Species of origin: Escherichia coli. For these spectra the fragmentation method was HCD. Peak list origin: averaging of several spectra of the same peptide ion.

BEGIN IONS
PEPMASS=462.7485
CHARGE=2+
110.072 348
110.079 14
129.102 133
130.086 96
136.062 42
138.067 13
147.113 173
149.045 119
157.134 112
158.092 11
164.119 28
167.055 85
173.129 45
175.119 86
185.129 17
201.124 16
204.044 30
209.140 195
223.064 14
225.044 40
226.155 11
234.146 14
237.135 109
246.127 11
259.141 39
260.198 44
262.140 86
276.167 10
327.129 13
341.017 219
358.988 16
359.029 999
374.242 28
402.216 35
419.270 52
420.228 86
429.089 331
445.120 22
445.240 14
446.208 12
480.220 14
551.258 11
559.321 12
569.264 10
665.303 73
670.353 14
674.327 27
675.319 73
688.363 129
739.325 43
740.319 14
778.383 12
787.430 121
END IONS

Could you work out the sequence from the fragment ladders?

For precursor m/z 462.7485 and charge 2+: neutral mass 923.482 Da.

y ions: C-terminus first, starting mass water plus a proton (19.018):
y1 147.113: +128.095 = K
y2 260.198: +113.085 = L/I
y? 374.242: +114.044 = maybe N, or G + G
y? 559.321: +185.079 = perhaps A + N, or G + Q (order unknown)
y? 688.363: +129.042 = E
y? 787.430: +99.067 = V
The gap from the last y ion to the whole peptide (MH+) is 137.06, which corresponds to H

The b ions, taken from the N-terminus, build up from a proton (1.007):
b2 237.135: +236.128 = perhaps H + V (order unknown)
b4 480.220: +243.085 = perhaps D + Q, or E + N, or G + W (order unknown)
b5 551.258: +71.038 = A
b? 665.303: +114.045 = maybe N, or G + G
b? 778.383: +113.080 = L/I
Last b ion to MH+ minus water: 128.10 = K

The complement of y 559.321 lies 114.04 from b 480.220: N

Combined: HVENA[114.045 Da]LK. These steps give only the mass of each gap. Each L may be isoleucine.

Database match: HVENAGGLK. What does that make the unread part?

- GG: calculated 114.043, observed 114.045
Whole peptide: calculated 923.482 Da, measured 923.482.

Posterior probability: 0.99
Ions assigned: imm(H) at 110.072, y1-H2O+ at 129.102, y1-NH3+ at 130.086, y1+ at 147.113, a2+ at 209.140, b2+ at 237.135, y2+ at 260.198, y4+ at 374.242, b4+ at 480.220, b5+ at 551.258, y6+ at 559.321, b7+ at 665.303, y7-H2O+ at 670.353, y7+ at 688.363, b8+ at 778.383, y8+ at 787.430